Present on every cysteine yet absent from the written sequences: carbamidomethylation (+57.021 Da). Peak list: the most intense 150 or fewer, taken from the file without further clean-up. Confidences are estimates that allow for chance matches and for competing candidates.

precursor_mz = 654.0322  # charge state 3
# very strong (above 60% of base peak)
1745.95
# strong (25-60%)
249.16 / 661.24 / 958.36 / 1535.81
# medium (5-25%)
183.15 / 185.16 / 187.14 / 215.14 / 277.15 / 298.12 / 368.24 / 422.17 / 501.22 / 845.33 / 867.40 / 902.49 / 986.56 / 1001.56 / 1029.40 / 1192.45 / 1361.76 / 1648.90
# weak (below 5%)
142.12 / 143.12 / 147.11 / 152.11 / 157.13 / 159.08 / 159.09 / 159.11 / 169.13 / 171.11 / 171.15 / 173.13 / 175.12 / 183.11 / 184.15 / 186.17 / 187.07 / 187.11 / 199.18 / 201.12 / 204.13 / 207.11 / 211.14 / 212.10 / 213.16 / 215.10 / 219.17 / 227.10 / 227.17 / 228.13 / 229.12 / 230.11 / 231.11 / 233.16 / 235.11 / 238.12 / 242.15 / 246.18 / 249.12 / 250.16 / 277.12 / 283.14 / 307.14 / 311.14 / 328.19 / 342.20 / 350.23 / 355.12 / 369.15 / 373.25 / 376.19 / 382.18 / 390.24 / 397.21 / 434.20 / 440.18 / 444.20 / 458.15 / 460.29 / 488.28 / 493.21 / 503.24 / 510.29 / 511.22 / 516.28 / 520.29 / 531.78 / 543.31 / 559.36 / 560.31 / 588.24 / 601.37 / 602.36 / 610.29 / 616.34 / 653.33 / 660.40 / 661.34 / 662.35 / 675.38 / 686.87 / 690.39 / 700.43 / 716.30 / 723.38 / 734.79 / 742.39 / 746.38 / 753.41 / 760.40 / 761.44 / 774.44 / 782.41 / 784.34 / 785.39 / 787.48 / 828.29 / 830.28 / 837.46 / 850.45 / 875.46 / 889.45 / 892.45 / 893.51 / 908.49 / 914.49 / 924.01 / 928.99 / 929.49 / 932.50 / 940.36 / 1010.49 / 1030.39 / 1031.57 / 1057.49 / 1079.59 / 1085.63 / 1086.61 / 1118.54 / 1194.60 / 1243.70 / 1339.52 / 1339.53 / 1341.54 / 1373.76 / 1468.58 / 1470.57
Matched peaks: y1 = 147.11; a2 = 187.14; b2 = 215.14; y2 = 246.18; internal ELV = 342.20; y9++ = 516.28; y16+++ = 616.34; y6 = 661.34; y12++ = 686.87; b12-NH3++ = 690.39; y7-H2O = 742.39; y7 = 760.40; y8 = 889.45; y16++ = 924.01; y11 = 1243.70; y13 = 1535.81; y14 = 1648.90; y15 = 1745.95
Match: LTPLYELVK[Methyl]EVPCASVK [likely]
Precursor neutral mass: 1959.075 Da

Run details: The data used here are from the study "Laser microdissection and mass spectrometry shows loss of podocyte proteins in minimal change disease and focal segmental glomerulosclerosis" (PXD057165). The material is from Homo sapiens. Recorded for this sample: material: kidney glomeruli (laser-microdissected, FFPE biopsy); clinical group: membranous nephropathy. Proteolysis was carried out with trypsin. The experiment used Q Exactive as its mass spectrometer.